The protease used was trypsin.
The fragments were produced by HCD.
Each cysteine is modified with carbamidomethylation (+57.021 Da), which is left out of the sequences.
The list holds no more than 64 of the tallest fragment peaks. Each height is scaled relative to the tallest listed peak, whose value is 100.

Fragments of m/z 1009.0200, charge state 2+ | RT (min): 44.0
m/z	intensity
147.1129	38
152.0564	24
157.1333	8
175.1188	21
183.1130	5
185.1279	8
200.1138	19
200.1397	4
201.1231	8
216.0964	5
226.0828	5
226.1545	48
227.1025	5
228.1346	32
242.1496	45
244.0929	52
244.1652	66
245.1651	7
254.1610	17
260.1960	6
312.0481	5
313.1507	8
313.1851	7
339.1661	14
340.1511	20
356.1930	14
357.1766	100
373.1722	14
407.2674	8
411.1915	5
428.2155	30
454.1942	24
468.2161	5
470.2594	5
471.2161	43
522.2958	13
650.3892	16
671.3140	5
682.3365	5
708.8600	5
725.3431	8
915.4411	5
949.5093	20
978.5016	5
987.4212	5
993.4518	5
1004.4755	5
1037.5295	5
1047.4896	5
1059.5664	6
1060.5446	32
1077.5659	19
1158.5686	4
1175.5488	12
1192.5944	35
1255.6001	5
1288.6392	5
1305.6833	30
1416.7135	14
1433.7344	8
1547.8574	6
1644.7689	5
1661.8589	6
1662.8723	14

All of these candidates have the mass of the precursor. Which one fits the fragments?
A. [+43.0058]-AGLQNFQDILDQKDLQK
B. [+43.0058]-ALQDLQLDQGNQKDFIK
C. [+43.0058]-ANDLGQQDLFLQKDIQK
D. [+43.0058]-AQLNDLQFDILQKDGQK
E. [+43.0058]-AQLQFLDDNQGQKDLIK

Option B.

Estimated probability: 99%
Marked peaks:
| m/z | ion |
|---|---|
| 147.1129 | y_1 |
| 200.1397 | a_2 |
| 228.1346 | b_2 |
| 260.1960 | y_2 |
| 339.1661 | b_3-NH3 |
| 356.1930 | b_3 |
| 357.1766 | internal LQD |
| 407.2674 | y_3 |
| 454.1942 | b_4-NH3 |
| 470.2594 | internal LQDL |
| 471.2161 | b_4 |
| 522.2958 | y_4 |
| 650.3892 | y_5 |
| 708.8600 | y_12-NH3^2 |
| 949.5093 | y_8 |
| 1059.5664 | y_9-H2O |
| 1060.5446 | y_9-NH3 |
| 1077.5659 | y_9 |
| 1175.5488 | y_10-NH3 |
| 1192.5944 | y_10 |
| 1288.6392 | y_11-NH3 |
| 1305.6833 | y_11 |
| 1416.7135 | y_12-NH3 |
| 1433.7344 | y_12 |
| 1661.8589 | y_14 |